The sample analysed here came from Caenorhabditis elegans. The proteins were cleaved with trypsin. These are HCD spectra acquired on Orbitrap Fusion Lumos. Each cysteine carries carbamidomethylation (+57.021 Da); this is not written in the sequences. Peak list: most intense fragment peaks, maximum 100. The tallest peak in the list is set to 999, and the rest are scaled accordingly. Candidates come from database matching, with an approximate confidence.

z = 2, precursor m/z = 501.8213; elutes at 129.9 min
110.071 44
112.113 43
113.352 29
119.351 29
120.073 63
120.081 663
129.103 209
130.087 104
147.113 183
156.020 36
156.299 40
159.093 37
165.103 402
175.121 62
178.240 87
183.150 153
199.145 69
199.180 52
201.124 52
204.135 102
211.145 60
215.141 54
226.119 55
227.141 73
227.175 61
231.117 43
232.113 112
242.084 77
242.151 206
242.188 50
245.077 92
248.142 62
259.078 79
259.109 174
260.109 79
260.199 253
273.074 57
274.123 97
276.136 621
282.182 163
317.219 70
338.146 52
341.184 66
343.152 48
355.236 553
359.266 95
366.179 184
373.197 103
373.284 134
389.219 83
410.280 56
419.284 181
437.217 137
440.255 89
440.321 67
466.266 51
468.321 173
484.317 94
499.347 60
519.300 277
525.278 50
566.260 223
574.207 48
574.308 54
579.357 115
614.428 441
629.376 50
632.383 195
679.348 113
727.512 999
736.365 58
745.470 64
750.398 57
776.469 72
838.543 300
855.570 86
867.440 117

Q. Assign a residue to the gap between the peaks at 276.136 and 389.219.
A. The two peaks differ by 113.083; this matches leucine or isoleucine (L/I), residue mass 113.084.

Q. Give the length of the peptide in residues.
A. 8 residues in total.

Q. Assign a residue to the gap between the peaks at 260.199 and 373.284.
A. The difference is 113.085, which corresponds to leucine or isoleucine (L/I), residue mass 113.084.

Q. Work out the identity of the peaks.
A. 147.113 y1 | 260.199 y2 | 373.284 y3 | 614.428 y5 | 727.512 y6 | 855.570 y7 | 276.136 b2 | 389.219 b3 | 129.103 y1-H2O | 130.087 y1-NH3 | 242.188 y2-H2O | 484.317 y4-NH3 | 838.543 y7-NH3 | 259.109 b2-NH3 | 248.142 a2 | 355.236 int. QII | 468.321 int. IIQI | 120.081 imm F

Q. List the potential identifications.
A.
#1 FQIIQILK [confident]
Looks chimeric with: DIHAEIGNKPIALLCVLK (4+, m/z 501.79): 359.266 y3 | 366.179 b3 | 437.217 b4 | 519.300 y4 | 566.260 b5 | 632.383 y5 | 679.348 b6 | 736.365 b7 | 745.470 y6